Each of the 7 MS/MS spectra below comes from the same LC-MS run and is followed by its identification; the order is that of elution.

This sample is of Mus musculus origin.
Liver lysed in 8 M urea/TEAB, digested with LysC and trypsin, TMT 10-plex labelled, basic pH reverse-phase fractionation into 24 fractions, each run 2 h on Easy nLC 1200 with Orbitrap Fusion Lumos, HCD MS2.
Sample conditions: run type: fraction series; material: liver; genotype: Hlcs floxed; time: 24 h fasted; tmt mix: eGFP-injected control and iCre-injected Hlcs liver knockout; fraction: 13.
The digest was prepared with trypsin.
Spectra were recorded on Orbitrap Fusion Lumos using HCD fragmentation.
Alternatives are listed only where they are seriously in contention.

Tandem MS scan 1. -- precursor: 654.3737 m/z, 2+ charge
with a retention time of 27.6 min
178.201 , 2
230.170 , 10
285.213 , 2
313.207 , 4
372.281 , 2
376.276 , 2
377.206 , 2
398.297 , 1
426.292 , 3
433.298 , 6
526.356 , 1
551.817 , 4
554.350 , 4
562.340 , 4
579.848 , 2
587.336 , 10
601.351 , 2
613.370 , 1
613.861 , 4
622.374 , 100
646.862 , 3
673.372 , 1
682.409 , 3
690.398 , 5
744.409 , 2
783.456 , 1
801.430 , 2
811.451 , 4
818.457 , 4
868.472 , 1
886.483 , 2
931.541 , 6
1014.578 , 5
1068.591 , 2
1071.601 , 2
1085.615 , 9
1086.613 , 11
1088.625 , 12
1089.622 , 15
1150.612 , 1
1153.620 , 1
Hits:
1. (+229.16)-M(+15.99)LQQEGK(+229.16) [90%]
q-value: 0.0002 | Order taken from the database: none
Fragment ions: 376.28 = y1 | 433.30 = y2 | 562.34 = y3 | 690.40 = y4 | 818.46 = y5 | 931.54 = y6 | 377.21 = b1 | 673.37 = y4-NH3 | 801.43 = y5-NH3 | 426.29 = b2-CH4SO | 554.35 = b3-CH4SO | 682.41 = b4-CH4SO | 811.45 = b5-CH4SO | 868.47 = b6-CH4SO | 622.37 = parent-CH4SO++ | 230.17 = whole tag

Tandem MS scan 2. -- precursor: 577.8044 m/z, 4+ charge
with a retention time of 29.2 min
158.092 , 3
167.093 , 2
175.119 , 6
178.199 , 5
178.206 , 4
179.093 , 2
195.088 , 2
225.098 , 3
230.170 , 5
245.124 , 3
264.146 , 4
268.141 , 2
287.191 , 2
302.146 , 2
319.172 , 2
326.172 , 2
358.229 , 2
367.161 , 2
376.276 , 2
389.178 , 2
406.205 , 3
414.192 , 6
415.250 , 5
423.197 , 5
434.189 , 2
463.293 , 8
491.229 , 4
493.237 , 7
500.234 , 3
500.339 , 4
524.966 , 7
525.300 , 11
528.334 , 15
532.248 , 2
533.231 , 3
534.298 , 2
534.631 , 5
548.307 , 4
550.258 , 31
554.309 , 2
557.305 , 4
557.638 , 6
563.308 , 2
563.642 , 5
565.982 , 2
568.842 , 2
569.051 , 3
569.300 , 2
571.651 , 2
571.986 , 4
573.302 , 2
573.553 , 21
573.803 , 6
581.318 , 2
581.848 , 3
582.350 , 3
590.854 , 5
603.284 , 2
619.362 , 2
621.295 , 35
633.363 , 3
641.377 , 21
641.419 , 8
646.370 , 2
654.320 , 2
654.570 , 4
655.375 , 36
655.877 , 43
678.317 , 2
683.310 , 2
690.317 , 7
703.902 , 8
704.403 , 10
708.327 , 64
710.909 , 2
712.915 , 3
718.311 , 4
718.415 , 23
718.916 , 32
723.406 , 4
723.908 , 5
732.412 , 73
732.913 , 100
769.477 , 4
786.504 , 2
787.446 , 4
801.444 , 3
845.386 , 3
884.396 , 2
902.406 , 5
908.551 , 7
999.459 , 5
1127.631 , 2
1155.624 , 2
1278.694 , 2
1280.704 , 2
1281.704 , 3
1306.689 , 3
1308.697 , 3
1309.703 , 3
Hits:
1. (+229.16)-GAGLLQRPGTEPGHSAGSSGSR [99%]
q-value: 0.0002 | Order taken from the database: P8-T10, G20-S21
Fragment ions: 175.12 = y1 | 319.17 = y3 | 406.21 = y4 | 493.24 = y5 | 550.26 = y6 | 621.30 = y7 | 708.33 = y8 | 845.39 = y9 | 423.20 = y9++ | 902.41 = y10 | 999.46 = y11 | 500.23 = y11++ | 287.19 = b1 | 358.23 = b2 | 415.25 = b3 | 528.33 = b4 | 641.42 = b5 | 769.48 = b6 | 463.29 = b7++ | 590.85 = b10++ | 655.38 = b11++ | 703.90 = b12++ | 732.41 = b13++ | 534.30 = b14+++ | 563.31 = b15+++ | 158.09 = y1-NH3 | 245.12 = y2-NH3 | 302.15 = y3-NH3 | 389.18 = y4-NH3 | 532.25 = y6-H2O | 533.23 = y6-NH3 | 603.28 = y7-H2O | 690.32 = y8-H2O | 414.19 = y9-H2O++ | 884.40 = y10-H2O | 491.23 = y11-H2O++ | 683.31 = y15-H2O++ | 908.55 = b7-NH3 | 581.85 = b10-H2O++ | 646.37 = b11-H2O++ | 723.41 = b13-H2O++ | 500.34 = a4 | 573.30 = parent-H2O++++ | 573.55 = parent-NH3++++ | 167.09 = GH-CO internal | 195.09 = GH internal | 225.10 = HS internal | 230.17 = whole tag | 573.80 = parent-NH3++++ iso1 | 582.35 = b10-H2O++ iso1 | 655.88 = b11++ iso1 | 704.40 = b12++ iso1 | 723.91 = b13-H2O++ iso1 | 732.91 = b13++ iso1

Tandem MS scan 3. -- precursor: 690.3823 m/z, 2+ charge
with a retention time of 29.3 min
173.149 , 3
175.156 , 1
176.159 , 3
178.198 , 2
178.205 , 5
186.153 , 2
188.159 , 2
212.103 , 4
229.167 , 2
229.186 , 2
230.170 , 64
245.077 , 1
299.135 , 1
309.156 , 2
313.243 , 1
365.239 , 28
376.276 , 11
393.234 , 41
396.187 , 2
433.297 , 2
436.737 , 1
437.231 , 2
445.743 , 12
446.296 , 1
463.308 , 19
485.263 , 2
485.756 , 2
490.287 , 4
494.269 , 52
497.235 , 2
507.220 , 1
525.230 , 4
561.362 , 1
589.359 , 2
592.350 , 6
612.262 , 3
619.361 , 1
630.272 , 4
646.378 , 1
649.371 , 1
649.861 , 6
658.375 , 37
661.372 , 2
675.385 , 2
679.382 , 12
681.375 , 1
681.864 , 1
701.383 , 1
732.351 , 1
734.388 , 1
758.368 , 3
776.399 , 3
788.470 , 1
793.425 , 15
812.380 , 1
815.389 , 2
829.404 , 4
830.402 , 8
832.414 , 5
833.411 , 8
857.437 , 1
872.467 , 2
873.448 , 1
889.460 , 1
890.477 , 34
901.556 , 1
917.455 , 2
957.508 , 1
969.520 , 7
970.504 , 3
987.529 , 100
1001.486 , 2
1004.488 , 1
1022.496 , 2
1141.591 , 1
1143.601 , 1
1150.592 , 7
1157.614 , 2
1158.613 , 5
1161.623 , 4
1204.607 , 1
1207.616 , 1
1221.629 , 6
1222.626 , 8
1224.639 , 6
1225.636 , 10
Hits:
1. (+229.16)-YPPNSESK(+229.16) [99%]
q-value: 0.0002 | Order taken from the database: none
Fragment ions: 376.28 = y1 | 463.31 = y2 | 592.35 = y3 | 679.38 = y4 | 793.43 = y5 | 890.48 = y6 | 445.74 = y6++ | 987.53 = y7 | 494.27 = y7++ | 393.23 = b1 | 490.29 = b2 | 701.38 = b4 | 917.46 = b6 | 1004.49 = b7 | 661.37 = y4-H2O | 776.40 = y5-NH3 | 872.47 = y6-H2O | 873.45 = y6-NH3 | 436.74 = y6-H2O++ | 437.23 = y6-NH3++ | 969.52 = y7-H2O | 970.50 = y7-NH3 | 485.26 = y7-H2O++ | 485.76 = y7-NH3++ | 365.24 = a1 | 889.46 = a6 | 681.38 = parent-H2O++ | 681.86 = parent-NH3++ | 212.10 = PN internal | 299.14 = PNS internal | 309.16 = PPN internal | 396.19 = PPNS internal | 525.23 = PPNSE internal | 612.26 = PPNSES internal | 230.17 = whole tag

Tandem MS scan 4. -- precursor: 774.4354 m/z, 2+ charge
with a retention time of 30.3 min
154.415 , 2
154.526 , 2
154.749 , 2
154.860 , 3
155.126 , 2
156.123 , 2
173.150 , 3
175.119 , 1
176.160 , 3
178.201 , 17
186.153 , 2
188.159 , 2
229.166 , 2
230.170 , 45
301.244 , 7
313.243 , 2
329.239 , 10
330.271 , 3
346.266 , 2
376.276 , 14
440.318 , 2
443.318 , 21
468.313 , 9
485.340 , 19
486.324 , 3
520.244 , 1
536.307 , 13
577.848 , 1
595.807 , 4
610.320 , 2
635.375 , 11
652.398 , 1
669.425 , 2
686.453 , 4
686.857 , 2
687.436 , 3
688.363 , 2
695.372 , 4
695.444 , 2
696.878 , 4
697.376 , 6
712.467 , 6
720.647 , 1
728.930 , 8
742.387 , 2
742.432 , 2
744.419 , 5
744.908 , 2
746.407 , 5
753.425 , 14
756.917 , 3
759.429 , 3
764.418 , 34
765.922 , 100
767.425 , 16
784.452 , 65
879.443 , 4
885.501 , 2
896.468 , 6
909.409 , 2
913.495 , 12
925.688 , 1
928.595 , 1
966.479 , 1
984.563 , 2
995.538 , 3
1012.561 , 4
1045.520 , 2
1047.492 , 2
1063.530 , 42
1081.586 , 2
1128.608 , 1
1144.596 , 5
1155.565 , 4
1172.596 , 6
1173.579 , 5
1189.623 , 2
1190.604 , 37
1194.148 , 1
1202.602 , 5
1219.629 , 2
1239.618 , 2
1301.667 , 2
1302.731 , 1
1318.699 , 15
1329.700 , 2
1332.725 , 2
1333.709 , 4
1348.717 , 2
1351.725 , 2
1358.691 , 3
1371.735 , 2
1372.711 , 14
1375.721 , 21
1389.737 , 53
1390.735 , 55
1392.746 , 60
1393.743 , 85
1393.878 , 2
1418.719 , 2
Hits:
1. (+229.16)-VRPSDEVC(+57.02)K(+229.16) [99%]
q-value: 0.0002 | Order taken from the database: none
Fragment ions: 376.28 = y1 | 536.31 = y2 | 635.38 = y3 | 764.42 = y4 | 879.44 = y5 | 966.48 = y6 | 1063.53 = y7 | 1219.63 = y8 | 610.32 = y8++ | 329.24 = b1 | 485.34 = b2 | 669.43 = b4 | 784.45 = b5 | 913.50 = b6 | 1012.56 = b7 | 1172.60 = b8 | 746.41 = y4-H2O | 1045.52 = y7-H2O | 1202.60 = y8-NH3 | 468.31 = b2-NH3 | 652.40 = b4-NH3 | 767.43 = b5-NH3 | 896.47 = b6-NH3 | 995.54 = b7-NH3 | 1155.57 = b8-NH3 | 301.24 = a1 | 885.50 = a6 | 984.56 = a7 | 1144.60 = a8 | 765.92 = parent-NH3++ | 230.17 = whole tag

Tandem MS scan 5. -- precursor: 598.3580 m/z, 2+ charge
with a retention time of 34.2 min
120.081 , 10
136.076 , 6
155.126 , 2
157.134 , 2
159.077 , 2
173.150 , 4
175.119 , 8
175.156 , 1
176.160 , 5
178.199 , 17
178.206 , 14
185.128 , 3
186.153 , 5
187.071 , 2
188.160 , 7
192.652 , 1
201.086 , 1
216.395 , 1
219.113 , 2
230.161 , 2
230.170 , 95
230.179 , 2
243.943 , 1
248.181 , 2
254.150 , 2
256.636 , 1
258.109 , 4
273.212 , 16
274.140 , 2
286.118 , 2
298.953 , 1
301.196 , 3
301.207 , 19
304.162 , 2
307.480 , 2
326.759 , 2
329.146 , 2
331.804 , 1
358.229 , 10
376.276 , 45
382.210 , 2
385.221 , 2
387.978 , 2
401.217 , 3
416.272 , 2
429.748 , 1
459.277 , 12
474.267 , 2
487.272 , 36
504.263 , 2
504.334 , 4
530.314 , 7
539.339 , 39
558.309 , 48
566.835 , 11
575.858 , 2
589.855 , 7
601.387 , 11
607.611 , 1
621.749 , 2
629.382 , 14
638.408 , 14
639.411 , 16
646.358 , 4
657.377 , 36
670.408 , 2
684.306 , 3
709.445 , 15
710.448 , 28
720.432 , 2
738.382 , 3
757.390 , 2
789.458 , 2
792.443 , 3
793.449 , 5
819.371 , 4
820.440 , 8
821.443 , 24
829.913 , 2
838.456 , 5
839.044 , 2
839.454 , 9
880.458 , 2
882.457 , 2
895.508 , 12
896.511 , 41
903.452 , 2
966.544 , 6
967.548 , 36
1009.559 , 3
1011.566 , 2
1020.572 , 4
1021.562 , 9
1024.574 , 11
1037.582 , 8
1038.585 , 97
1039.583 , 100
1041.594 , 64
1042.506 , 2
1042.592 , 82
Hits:
1. (+229.16)-AGEAVYK(+229.16) [99%]
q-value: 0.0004 | Order taken from the database: none
Fragment ions: 376.28 = y1 | 539.34 = y2 | 638.41 = y3 | 709.45 = y4 | 895.51 = y6 | 301.21 = b1 | 358.23 = b2 | 487.27 = b3 | 558.31 = b4 | 657.38 = b5 | 820.44 = b6 | 273.21 = a1 | 459.28 = a3 | 530.31 = a4 | 629.38 = a5 | 792.44 = a6 | 258.11 = GEA internal | 136.08 = Y immonium | 230.17 = whole tag

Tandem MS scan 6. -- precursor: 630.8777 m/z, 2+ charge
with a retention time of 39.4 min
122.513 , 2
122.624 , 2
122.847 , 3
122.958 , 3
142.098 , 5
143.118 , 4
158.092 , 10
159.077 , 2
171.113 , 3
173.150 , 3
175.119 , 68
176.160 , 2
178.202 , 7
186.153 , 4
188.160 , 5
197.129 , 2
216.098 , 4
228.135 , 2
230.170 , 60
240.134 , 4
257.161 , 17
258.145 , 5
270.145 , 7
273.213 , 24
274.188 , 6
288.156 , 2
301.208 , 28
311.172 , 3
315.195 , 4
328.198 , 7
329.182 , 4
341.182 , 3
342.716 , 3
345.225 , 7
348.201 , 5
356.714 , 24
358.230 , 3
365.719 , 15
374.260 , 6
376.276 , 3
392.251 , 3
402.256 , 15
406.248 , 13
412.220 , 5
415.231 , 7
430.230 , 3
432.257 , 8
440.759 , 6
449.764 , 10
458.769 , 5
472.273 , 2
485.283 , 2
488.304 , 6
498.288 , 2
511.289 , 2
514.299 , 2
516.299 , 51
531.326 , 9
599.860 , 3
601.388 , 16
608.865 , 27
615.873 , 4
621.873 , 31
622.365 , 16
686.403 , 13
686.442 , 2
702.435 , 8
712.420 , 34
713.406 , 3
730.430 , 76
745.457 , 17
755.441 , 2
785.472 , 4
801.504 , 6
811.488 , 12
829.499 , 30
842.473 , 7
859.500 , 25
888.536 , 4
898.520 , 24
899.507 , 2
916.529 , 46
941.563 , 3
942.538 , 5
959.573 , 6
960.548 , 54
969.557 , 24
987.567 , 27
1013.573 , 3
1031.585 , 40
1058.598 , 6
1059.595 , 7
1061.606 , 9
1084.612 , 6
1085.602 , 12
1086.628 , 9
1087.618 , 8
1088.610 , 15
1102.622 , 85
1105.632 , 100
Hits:
1. (+229.16)-ATNLTVSAVR [99%]
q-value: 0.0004 | Order taken from the database: L4-T5
Fragment ions: 175.12 = y1 | 274.19 = y2 | 345.23 = y3 | 432.26 = y4 | 531.33 = y5 | 745.46 = y7 | 859.50 = y8 | 960.55 = y9 | 301.21 = b1 | 402.26 = b2 | 516.30 = b3 | 730.43 = b5 | 829.50 = b6 | 916.53 = b7 | 987.57 = b8 | 1086.63 = b9 | 158.09 = y1-NH3 | 257.16 = y2-NH3 | 328.20 = y3-NH3 | 415.23 = y4-NH3 | 514.30 = y5-NH3 | 842.47 = y8-NH3 | 942.54 = y9-H2O | 498.29 = b3-H2O | 712.42 = b5-H2O | 713.41 = b5-NH3 | 811.49 = b6-H2O | 898.52 = b7-H2O | 899.51 = b7-NH3 | 969.56 = b8-H2O | 273.21 = a1 | 374.26 = a2 | 488.30 = a3 | 702.44 = a5 | 801.50 = a6 | 888.54 = a7 | 959.57 = a8 | 621.87 = parent-H2O++ | 622.37 = parent-NH3++ | 143.12 = AV-CO internal | 159.08 = SA internal | 171.11 = AV internal | 216.10 = TN internal | 228.14 = NL internal | 240.13 = VSA-H2O internal | 258.15 = VSA internal | 270.15 = TVS-H2O internal | 288.16 = TVS internal | 311.17 = TNL-H2O internal | 329.18 = TNL internal | 430.23 = TNLT internal | 230.17 = whole tag

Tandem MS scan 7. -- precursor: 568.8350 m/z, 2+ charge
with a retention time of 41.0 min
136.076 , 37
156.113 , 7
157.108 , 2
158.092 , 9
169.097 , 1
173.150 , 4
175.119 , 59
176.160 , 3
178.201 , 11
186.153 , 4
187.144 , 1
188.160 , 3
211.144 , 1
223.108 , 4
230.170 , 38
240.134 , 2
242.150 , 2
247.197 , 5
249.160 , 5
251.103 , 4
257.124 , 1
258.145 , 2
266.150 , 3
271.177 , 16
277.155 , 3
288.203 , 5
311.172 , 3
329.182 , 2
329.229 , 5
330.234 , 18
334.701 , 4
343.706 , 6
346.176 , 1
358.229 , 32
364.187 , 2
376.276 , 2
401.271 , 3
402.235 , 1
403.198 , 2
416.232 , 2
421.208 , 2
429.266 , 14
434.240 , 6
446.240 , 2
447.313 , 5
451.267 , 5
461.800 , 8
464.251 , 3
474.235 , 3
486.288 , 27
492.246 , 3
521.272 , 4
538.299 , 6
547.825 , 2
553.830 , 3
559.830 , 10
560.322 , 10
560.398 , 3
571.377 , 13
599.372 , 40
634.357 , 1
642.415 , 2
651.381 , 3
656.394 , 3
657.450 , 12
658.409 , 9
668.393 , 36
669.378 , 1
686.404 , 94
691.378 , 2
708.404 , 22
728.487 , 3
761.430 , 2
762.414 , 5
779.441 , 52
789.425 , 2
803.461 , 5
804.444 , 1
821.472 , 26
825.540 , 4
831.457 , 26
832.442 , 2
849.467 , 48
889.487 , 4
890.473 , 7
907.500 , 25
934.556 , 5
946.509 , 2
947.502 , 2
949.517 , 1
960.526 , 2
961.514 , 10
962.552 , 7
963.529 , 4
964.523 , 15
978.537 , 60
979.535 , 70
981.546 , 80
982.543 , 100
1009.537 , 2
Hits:
1. (+229.16)-QAGLSYIR [99%]
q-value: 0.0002 | Order taken from the database: none
Fragment ions: 175.12 = y1 | 288.20 = y2 | 451.27 = y3 | 538.30 = y4 | 651.38 = y5 | 708.40 = y6 | 779.44 = y7 | 358.23 = b1 | 429.27 = b2 | 486.29 = b3 | 599.37 = b4 | 686.40 = b5 | 849.47 = b6 | 962.55 = b7 | 157.11 = y1-H2O | 158.09 = y1-NH3 | 271.18 = y2-NH3 | 434.24 = y3-NH3 | 521.27 = y4-NH3 | 634.36 = y5-NH3 | 691.38 = y6-NH3 | 761.43 = y7-H2O | 762.41 = y7-NH3 | 668.39 = b5-H2O | 669.38 = b5-NH3 | 831.46 = b6-H2O | 832.44 = b6-NH3 | 330.23 = a1 | 401.27 = a2 | 571.38 = a4 | 658.41 = a5 | 821.47 = a6 | 934.56 = a7 | 559.83 = parent-H2O++ | 560.32 = parent-NH3++ | 223.11 = SY-CO internal | 240.13 = GLS-H2O internal | 242.15 = AGL internal | 249.16 = YI-CO internal | 251.10 = SY internal | 258.15 = GLS internal | 277.16 = YI internal | 329.18 = AGLS internal | 346.18 = LSY-H2O internal | 364.19 = LSY internal | 421.21 = GLSY internal | 136.08 = Y immonium | 230.17 = whole tag